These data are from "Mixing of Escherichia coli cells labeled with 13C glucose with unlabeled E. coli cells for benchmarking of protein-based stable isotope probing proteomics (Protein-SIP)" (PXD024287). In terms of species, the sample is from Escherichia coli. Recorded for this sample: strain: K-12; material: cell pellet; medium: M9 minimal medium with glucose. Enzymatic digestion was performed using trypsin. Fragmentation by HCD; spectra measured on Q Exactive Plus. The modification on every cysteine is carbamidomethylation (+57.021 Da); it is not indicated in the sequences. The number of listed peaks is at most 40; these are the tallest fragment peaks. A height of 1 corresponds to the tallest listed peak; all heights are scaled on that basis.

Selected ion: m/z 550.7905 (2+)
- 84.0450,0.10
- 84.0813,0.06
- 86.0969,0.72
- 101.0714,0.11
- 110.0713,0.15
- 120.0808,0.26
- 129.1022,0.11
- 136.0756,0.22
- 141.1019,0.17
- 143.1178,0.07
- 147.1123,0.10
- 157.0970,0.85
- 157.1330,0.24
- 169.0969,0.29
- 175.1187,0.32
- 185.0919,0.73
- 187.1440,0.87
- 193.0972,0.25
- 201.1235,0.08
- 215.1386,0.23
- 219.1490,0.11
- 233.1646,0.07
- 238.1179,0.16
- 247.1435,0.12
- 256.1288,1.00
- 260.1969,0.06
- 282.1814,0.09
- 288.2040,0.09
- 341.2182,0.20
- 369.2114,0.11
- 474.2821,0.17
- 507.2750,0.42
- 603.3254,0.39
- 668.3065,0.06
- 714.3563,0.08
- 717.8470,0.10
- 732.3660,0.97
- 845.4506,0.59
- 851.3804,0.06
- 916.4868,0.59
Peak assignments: b3 256.1288, y5 732.3660, a2 157.0970, b2 185.0919, imm. L/I 86.0969, y7 916.4868, y6 845.4506, y8 2+ 507.2750, y4 603.3254, y1 175.1187, internal PA 169.0969, a4 341.2182, y3 474.2821, internal PA-CO 141.1019, b3-H2O 238.1179, b4 369.2114, imm. E-H2O 84.0450, y2 288.2040, internal PAI 282.1814, y5-H2O 714.3563
Suggested sequence: SPAIEEWLR
How sure: almost certain
Modifications: none
Formula: C50H77N13O15
Theoretical neutral mass: 1099.5662 Da
Precursor mass error: +0.2 ppm
Matched intensity: 70%
Bonds covered: 8 of 8
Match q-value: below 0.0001
Protein: Glutaredoxin 2 (grxB, P0AC61)
Location: 83-91
Organism: Escherichia coli
Measured neutral mass: 1099.566 Da